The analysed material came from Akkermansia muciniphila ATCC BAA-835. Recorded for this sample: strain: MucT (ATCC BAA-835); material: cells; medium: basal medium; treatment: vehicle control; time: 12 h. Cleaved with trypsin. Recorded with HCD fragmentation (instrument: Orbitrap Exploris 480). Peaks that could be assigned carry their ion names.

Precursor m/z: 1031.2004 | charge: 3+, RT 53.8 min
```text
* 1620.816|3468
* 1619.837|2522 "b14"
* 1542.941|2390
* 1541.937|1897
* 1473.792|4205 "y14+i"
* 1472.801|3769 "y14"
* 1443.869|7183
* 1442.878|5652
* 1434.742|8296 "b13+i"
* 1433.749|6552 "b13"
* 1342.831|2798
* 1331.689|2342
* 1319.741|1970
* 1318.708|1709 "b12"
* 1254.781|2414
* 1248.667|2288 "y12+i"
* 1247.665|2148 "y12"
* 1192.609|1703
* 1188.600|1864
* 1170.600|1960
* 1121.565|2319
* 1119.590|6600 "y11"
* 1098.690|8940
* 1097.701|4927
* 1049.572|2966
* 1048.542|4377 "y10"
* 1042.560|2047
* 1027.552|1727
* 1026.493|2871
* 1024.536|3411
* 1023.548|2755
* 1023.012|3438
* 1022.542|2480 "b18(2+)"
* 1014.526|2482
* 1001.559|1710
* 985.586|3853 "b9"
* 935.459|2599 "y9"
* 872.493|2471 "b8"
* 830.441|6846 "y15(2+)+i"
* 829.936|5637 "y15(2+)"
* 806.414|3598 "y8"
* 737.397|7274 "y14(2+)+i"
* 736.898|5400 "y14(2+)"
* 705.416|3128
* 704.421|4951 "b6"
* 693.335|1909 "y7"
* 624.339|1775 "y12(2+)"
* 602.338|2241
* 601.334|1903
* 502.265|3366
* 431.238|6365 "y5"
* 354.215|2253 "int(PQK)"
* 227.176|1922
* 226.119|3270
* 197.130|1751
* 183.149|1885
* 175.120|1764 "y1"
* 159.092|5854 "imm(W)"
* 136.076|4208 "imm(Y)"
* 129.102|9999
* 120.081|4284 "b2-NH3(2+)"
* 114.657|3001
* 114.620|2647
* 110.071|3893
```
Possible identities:
#1 RVYATLPAIFGEDWPQKALELFDAGGAR - 90%
Mods: none
Monoisotopic mass: 3090.5927 Da
Error: -4.3 ppm
Bond coverage: 14 of 27
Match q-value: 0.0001
Species: Akkermansia muciniphila
Neutral mass: 3090.579 Da
Order not shown by the fragments: R1-L6, P7-A8, F10-E12, P15-Q16, F22-D23, A24-A27